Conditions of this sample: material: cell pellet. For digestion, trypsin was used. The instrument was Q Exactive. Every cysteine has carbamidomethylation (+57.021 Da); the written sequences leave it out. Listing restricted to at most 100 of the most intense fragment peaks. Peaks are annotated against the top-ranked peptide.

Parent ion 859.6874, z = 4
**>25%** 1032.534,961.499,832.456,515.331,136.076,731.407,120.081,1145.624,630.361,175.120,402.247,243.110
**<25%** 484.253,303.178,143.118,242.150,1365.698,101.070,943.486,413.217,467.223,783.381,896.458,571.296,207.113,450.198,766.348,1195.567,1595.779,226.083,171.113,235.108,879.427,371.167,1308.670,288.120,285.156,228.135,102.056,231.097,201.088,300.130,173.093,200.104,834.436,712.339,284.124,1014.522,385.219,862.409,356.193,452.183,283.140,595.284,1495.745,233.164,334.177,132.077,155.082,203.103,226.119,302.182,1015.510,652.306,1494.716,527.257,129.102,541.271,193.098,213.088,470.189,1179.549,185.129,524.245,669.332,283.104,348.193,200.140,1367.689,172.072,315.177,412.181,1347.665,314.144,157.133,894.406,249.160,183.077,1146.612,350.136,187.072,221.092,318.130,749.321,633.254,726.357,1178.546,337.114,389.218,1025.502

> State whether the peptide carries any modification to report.
No, nothing to report.

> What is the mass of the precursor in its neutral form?
From (m/z − 1.00728) × 4 we get 3434.720 Da.

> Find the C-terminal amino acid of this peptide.
Arginine, i.e. R.

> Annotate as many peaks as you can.
y1 +R (175.12) | y2 +Q (303.18) | y3 +V (402.25) | y4 +I (515.33) | y5 +D (630.36) | y6 +T (731.41) | y7 +T (832.46) | y8 +E (961.50) | y9 +A (1032.53) | y10 +L (1145.62) | y11 +Y (1308.67) | y12 +G (1365.70) | y14 +TE (1595.78) | b2 +GL (171.11) | b3 +N (285.16) | b4 +Q (413.22) | b5 +A (484.25) | b6 +G (541.27) | b7 +Q (669.33) | b8 +N (783.38) | b9 +I (896.46) | b12 +QNG (1195.57) | y3-NH3 (385.22) | y8-H2O (943.49) | y9-H2O (1014.52) | y9-NH3 (1015.51) | b5-NH3 (467.22) | b6-NH3 (524.25) | b7-NH3 (652.31) | b8-NH3 (766.35) | b9-NH3 (879.43) | b12-NH3 (1178.55) | a2 (143.12) | int AT-H2O (155.08) | int LA-CO (157.13) | int NG (172.07) | int AT (173.09) | int AE-H2O (183.08) | int LA (185.13) | int EG (187.07) | int GY-CO (193.10) | int QA (200.10) | int LN-CO (200.14) | int AE (201.09) | int TT (203.10) | int SF-CO (207.11) | int TE-H2O (213.09) | int GY (221.09) | int LN (228.14) | int TE (231.10) | int SF (235.11) | int IQ (242.15) | int NQ (243.11) | int TEG (288.12) | int GQN (300.13) | int NQA (314.14) | int TTD (318.13) | int VSF (334.18) | int SFI (348.19) | int EGY (350.14) | int LNQ (356.19) | int NQAG (371.17) | int FIQ (389.22) | Imm-Q (101.07) | Imm-E (102.06) | Imm-F (120.08) | Imm-Y (136.08) | b12-NH3 13C (1179.55)

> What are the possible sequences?
GLNQAGQNIQNGVSFIQATEGYLAETTDIVQR
Est. probability: 0.99
Other contenders: none found

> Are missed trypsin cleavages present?
Count: 0.

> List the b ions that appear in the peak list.
b2, b3, b4, b5, b6, b7, b8, b9 and b12.

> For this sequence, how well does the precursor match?
By calculation the m/z is 859.6839, which means an error of +4.0 ppm.

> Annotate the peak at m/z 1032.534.
Assignment for m/z 1032.534: y9, i.e. the last 9 residues (AETTDIVQR), charge 1+.